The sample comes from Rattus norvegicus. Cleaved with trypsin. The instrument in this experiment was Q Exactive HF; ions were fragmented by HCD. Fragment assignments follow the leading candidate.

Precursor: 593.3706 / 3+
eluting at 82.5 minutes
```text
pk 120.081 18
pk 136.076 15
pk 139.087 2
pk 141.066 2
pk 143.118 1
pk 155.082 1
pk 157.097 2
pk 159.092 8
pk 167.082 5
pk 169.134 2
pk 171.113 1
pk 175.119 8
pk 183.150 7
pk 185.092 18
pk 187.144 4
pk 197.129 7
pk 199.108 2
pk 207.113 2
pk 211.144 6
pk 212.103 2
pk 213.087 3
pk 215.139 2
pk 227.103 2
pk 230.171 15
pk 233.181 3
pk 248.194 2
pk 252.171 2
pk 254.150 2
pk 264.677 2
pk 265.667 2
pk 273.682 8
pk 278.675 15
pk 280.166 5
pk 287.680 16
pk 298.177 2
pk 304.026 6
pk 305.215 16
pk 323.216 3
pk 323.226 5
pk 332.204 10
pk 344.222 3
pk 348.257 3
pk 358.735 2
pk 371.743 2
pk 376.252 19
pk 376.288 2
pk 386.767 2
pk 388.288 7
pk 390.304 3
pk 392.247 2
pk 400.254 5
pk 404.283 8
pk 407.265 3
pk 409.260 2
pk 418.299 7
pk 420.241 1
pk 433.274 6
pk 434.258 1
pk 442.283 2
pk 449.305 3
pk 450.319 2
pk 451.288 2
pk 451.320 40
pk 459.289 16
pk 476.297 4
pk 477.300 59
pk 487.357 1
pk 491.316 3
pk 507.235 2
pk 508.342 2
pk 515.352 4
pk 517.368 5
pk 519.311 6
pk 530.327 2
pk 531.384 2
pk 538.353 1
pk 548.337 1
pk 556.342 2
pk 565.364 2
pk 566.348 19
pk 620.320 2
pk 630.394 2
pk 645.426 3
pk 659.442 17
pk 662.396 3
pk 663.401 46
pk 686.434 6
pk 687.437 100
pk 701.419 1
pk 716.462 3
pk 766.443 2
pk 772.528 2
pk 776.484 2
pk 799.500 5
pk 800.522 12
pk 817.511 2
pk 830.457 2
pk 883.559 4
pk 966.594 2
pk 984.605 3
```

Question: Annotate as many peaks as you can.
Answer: 171.113 -> internal TP-CO, 183.150 -> internal PL-CO, 185.092 -> internal PD-CO, 187.144 -> internal LT-CO, 197.129 -> internal LT-H2O, 199.108 -> internal TP, 211.144 -> internal PL, 213.087 -> internal PD, 215.139 -> internal LT, 305.215 -> whole tag, 332.204 -> y3++, 348.257 -> a1, 376.252 -> b1, 449.305 -> a2, 451.320 -> y1, 459.289 -> b2-H2O, 477.300 -> b2, 548.337 -> y2-H2O, 556.342 -> b3-H2O, 566.348 -> y2, 659.442 -> a4, 663.401 -> y3, 687.437 -> b4, 772.528 -> a5, 776.484 -> y4, 800.522 -> b5, 883.559 -> b6-H2O, 984.605 -> b7-H2O

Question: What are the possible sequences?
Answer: [TMTpro]-ATPLLTTLPDK[TMTpro]
Est. probability: 0.99

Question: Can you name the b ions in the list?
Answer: b1, b2, b4 and b5.